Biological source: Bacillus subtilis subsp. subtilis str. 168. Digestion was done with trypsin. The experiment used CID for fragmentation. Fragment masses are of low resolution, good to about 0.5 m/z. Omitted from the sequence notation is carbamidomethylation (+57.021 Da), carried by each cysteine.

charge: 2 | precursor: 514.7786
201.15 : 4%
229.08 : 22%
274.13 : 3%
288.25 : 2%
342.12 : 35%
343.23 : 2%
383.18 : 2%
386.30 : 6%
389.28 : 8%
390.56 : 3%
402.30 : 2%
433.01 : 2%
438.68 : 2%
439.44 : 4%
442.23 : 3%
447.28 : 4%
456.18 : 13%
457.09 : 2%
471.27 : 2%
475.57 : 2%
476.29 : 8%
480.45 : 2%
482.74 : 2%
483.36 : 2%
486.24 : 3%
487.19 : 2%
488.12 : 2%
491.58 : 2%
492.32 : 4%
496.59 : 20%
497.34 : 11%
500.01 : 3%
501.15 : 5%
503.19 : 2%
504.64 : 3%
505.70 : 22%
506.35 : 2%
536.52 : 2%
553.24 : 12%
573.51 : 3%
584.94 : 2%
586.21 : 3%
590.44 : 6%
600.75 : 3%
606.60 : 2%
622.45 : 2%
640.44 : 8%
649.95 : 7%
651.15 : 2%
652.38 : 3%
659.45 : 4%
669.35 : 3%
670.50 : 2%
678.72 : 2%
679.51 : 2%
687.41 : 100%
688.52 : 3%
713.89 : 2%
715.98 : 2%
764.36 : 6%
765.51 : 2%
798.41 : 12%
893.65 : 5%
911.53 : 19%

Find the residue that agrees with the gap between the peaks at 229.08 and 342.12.
Subtraction gives 113.04, which matches the residue mass of leucine or isoleucine (L/I) (113.08).

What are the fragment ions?
y7: 687.41
b3: 342.12
precursor-H2O(2+): 505.70
b2: 229.08
b5: 456.18
b6: 553.24
y4: 476.29
a2: 201.15
y7 isotope: 688.52
y7-H2O: 669.35
y2: 288.25
b5 isotope: 457.09

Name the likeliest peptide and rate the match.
{"IDIGGPGMLR": "95%"}

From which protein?
Bifunctional purine biosynthesis protein PurH (purH, P12048), residues 124 to 133.

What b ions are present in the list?
b2, b3, b5 and b6.